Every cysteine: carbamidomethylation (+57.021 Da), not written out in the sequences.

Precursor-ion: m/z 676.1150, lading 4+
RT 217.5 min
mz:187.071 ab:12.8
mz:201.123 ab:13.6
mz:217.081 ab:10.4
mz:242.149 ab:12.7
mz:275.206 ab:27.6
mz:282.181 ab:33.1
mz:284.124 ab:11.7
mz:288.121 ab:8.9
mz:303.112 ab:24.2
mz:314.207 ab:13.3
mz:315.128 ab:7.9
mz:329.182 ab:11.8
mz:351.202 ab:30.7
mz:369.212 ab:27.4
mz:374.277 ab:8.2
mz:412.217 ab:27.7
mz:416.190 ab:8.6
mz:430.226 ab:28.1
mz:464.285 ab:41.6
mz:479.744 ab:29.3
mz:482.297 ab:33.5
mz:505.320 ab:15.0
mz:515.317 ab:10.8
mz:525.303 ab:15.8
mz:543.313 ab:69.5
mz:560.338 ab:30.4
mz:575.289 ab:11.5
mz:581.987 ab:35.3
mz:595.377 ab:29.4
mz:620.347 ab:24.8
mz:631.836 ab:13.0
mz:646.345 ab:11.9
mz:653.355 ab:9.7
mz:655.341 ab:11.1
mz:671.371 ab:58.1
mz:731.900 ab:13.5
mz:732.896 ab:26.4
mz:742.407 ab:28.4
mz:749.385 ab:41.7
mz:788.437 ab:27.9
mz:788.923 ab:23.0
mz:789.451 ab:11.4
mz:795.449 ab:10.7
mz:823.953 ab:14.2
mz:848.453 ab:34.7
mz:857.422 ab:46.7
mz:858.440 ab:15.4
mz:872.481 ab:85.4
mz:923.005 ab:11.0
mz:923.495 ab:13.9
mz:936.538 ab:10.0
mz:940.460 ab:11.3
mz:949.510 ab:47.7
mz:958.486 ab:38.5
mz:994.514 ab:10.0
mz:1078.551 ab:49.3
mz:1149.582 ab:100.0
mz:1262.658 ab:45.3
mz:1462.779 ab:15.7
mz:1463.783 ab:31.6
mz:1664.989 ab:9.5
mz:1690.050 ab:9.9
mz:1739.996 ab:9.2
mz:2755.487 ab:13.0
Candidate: KAETIQADTPALSLIAETVEDMVKK (99%)
Molecular formula: C117H201N29O41S | Share of listed intensity explained: 79% | Organism: Homo sapiens | Residues the ladder does not order: A2-E3, S13-L14
Peak annotations:
mz:187.071 ab:12.8 <int AD>
mz:201.123 ab:13.6 <int LS>
mz:217.081 ab:10.4 <int DT>
mz:242.149 ab:12.7 <int IQ>
mz:275.206 ab:27.6 <y2+>
mz:282.181 ab:33.1 <int PAL>
mz:284.124 ab:11.7 <?>
mz:288.121 ab:8.9 <int ADT>
mz:303.112 ab:24.2 <?>
mz:314.207 ab:13.3 <int LSL>
mz:315.128 ab:7.9 <int QAD>
mz:329.182 ab:11.8 <b3+>
mz:351.202 ab:30.7 <?>
mz:369.212 ab:27.4 <int PALS>
mz:374.277 ab:8.2 <y3+>
mz:412.217 ab:27.7 <b4-H2O+>
mz:416.190 ab:8.6 <?>
mz:430.226 ab:28.1 <b4+>
mz:464.285 ab:41.6 <?>
mz:479.744 ab:29.3 <b9++>
mz:482.297 ab:33.5 <int PALSL>
mz:505.320 ab:15.0 <y4+>
mz:515.317 ab:10.8 <a5+>
mz:525.303 ab:15.8 <b5-H2O+>
mz:543.313 ab:69.5 <b5+>
mz:560.338 ab:30.4 <?>
mz:575.289 ab:11.5 <y10++>
mz:581.987 ab:35.3 <y16+++>
mz:595.377 ab:29.4 <int PALSLI>
mz:620.347 ab:24.8 <y5+>
mz:631.836 ab:13.0 <y11++>
mz:646.345 ab:11.9 <?>
mz:653.355 ab:9.7 <b6-H2O+>
mz:655.341 ab:11.1 <b13-NH3++>
mz:671.371 ab:58.1 <b6+>
mz:731.900 ab:13.5 <y13++>
mz:732.896 ab:26.4 <?>
mz:742.407 ab:28.4 <b7+>
mz:749.385 ab:41.7 <y6+>
mz:788.437 ab:27.9 <y14++>
mz:788.923 ab:23.0 <?>
mz:789.451 ab:11.4 <?>
mz:795.449 ab:10.7 <?>
mz:823.953 ab:14.2 <y15++>
mz:848.453 ab:34.7 <y7+>
mz:857.422 ab:46.7 <b8+>
mz:858.440 ab:15.4 <y24+++>
mz:872.481 ab:85.4 <y16++>
mz:923.005 ab:11.0 <y17++>
mz:923.495 ab:13.9 <?>
mz:936.538 ab:10.0 <?>
mz:940.460 ab:11.3 <b9-H2O+>
mz:949.510 ab:47.7 <y8+>
mz:958.486 ab:38.5 <b9+>
mz:994.514 ab:10.0 <?>
mz:1078.551 ab:49.3 <y9+>
mz:1149.582 ab:100.0 <y10+>
mz:1262.658 ab:45.3 <y11+>
mz:1462.779 ab:15.7 <y13+>
mz:1463.783 ab:31.6 <?>
mz:1664.989 ab:9.5 <?>
mz:1690.050 ab:9.9 <?>
mz:1739.996 ab:9.2 <?>
mz:2755.487 ab:13.0 <?>

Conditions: Source species: Homo sapiens. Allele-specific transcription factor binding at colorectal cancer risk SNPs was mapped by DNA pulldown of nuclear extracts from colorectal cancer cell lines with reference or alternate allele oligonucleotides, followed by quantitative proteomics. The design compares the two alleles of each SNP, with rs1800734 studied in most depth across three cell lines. Sample details: strain: LoVo. Digestion of the proteins employed trypsin. Frag. method: HCD.